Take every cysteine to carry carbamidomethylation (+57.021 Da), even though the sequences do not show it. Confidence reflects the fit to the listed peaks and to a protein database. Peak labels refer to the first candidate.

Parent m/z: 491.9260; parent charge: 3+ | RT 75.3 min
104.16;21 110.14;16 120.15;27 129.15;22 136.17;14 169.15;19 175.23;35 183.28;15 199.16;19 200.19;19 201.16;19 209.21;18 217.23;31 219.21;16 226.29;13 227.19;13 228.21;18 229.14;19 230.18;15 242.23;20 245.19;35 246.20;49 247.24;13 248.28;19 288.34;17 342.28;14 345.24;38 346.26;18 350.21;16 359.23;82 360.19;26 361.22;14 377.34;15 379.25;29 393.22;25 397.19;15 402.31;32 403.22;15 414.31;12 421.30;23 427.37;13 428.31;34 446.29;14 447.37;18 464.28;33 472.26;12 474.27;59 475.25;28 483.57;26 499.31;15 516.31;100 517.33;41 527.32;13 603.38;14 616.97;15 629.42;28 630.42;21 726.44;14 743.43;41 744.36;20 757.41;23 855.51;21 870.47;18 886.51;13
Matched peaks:
175.23	y1 +R
288.34	y2 +I
402.31	y3 +N
516.31	y4 +N
629.42	y5 +L
743.43	y6 +N
246.20	b2 +MN
359.23	b3 +L
603.38	b5 +ML
499.31	y4-NH3
229.14	b2-NH3
472.26	b4-H2O
360.19	b3 M+1
517.33	y4 M+1
744.36	y6 M+1
Match: MNLMLQNLNNIR (confidence 99%)
Formula: C61H108N20O18S2 | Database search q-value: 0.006 | Order not shown by the fragments: M1-N2, M4-L5

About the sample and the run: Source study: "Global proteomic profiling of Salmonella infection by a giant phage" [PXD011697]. Origin (species): Salmonella phage SPN3US. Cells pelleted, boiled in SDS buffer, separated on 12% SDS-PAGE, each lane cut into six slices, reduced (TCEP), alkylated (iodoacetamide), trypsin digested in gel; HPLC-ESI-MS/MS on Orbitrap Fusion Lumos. The sample: material: cells; medium: M9CA medium with glucose. The peptides come from proteins digested with trypsin. The spectra were recorded on Orbitrap Fusion Lumos. Low-resolution MS/MS; allow 0.5 m/z on fragment masses.